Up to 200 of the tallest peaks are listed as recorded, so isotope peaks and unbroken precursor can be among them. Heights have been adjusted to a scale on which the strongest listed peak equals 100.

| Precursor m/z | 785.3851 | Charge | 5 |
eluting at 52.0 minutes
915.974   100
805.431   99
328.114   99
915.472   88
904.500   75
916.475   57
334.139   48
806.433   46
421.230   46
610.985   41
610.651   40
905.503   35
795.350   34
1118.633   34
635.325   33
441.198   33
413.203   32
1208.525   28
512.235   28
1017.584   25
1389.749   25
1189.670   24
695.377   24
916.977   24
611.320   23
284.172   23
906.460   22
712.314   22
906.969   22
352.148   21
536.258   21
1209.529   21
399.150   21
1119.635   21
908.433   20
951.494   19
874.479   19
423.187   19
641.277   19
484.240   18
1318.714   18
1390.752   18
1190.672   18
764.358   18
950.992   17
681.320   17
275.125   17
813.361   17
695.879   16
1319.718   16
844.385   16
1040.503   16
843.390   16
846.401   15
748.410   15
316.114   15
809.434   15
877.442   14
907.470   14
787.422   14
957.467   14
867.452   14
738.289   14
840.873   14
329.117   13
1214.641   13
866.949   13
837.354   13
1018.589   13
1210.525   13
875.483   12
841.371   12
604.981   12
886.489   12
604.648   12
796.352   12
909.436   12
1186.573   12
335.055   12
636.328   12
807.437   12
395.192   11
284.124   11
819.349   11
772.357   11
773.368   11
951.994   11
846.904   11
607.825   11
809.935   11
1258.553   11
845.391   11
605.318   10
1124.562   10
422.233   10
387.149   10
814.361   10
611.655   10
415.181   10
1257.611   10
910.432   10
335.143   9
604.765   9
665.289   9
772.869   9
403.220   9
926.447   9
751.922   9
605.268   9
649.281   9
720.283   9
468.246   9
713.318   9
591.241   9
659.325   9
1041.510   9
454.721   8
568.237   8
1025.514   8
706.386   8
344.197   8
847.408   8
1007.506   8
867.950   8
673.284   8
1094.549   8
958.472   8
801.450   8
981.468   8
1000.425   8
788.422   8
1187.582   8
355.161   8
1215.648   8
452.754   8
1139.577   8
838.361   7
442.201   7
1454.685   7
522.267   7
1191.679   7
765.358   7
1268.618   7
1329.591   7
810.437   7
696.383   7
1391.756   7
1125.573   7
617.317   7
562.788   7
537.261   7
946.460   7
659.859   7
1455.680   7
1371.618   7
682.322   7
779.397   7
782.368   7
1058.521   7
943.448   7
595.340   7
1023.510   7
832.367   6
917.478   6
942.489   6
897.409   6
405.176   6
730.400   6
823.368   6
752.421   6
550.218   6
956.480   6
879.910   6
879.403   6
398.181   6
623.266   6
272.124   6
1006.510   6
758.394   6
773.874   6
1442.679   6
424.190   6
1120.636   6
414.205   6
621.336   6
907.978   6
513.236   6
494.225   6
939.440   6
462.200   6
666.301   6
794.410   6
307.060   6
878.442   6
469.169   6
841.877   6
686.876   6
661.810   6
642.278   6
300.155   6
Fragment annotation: 284.172 -> y2, 421.230 -> y3, 536.258 -> y4, 635.325 -> y5, 748.410 -> y6, 805.431 -> y7, 403.220 -> y7^2+, 904.500 -> y8, 452.754 -> y8^2+, 1017.584 -> y9, 1118.633 -> y10, 1189.670 -> y11, 595.340 -> y11^2+, 1318.714 -> y12, 659.859 -> y12^2+, 1389.749 -> y13, 695.377 -> y13^2+, 751.922 -> y14^2+, 809.434 -> y15^2+, 866.949 -> y16^2+, 915.472 -> y17^2+, 610.651 -> y17^3+, 950.992 -> y18^2+, 352.148 -> b3, 423.187 -> b4, 738.289 -> b7, 837.354 -> b8, 1000.425 -> b9, 840.873 -> b15^2+, 897.409 -> b16^2+, 617.317 -> y5-18, 730.400 -> y6-18, 787.422 -> y7-18, 886.489 -> y8-18, 906.460 -> y17-18^2+, 1006.510 -> y19-17^2+, 334.139 -> b3-18, 405.176 -> b4-18, 462.200 -> b5-18, 591.241 -> b6-18, 720.283 -> b7-18, 819.349 -> b8-18, 395.192 -> a4, 272.124 -> internal AEA, 275.125 -> internal HH, 284.124 -> internal APD, 300.155 -> internal DIA, 316.114 -> internal GEE, 328.114 -> internal PDD, 387.149 -> internal AGEE, 399.150 -> internal APDD, 415.181 -> internal GEEV, 441.198 -> internal PDDI, 469.169 -> internal DHSE, 512.235 -> internal PDDIA, 641.277 -> internal PDDIAE, 329.117 -> internal PDD iso1, 335.143 -> b3-18 iso1, 422.233 -> y3 iso1, 424.190 -> b4 iso1, 442.201 -> internal PDDI iso1, 513.236 -> internal PDDIA iso1, 537.261 -> y4 iso1, 610.985 -> y17^3+ iso1, 611.320 -> y17^3+ iso2, 611.655 -> y17^3+ iso3, 636.328 -> y5 iso1, 642.278 -> internal PDDIAE iso1, 695.879 -> y13^2+ iso1, 696.383 -> y13^2+ iso2, 752.421 -> y14^2+ iso1, 788.422 -> y7-18 iso1, 806.433 -> y7 iso1, 807.437 -> y7 iso2, 809.935 -> y15^2+ iso1, 810.437 -> y15^2+ iso2, 838.361 -> b8 iso1, 841.371 -> b15^2+ iso1, 841.877 -> b15^2+ iso2, 867.452 -> y16^2+ iso1, 867.950 -> y16^2+ iso2, 905.503 -> y8 iso1, 906.969 -> y17-18^2+ iso1, 907.470 -> y17-18^2+ iso2, 907.978 -> y17-18^2+ iso3, 915.974 -> y17^2+ iso1, 916.475 -> y17^2+ iso2, 916.977 -> y17^2+ iso3, 951.494 -> y18^2+ iso1, 951.994 -> y18^2+ iso2, 1018.589 -> y9 iso1, 1119.635 -> y10 iso1, 1120.636 -> y10 iso2, 1190.672 -> y11 iso1, 1191.679 -> y11 iso2, 1319.718 -> y12 iso1, 1390.752 -> y13 iso1, 1391.756 -> y13 iso2
Interpretation: TSYAGEEVYIVDHSELTQAPDDIAEATIVGIVDHHK - 0.99
Modified residues: none
Formula: C172H264N44O61
Calculated monoisotopic mass: 3921.8909 Da
Precursor error: -0.4 ppm
Backbone bonds with an ion: 24 of 35
From protein: inorganic diphosphatase (ppaC, B6ES08)
Protein's organism: Aliivibrio salmonicida
Precursor neutral mass: 3921.889 Da

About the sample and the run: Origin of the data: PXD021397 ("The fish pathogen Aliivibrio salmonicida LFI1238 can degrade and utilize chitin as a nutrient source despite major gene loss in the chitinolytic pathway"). Biological source: Aliivibrio salmonicida LFI1238. Experimental condition: strain: LFI1238; medium: minimal medium with 1% beta-chitin as sole carbon source; time: mid-exponential phase. Proteolysis was carried out with trypsin. Run on Q Exactive, fragmented with HCD.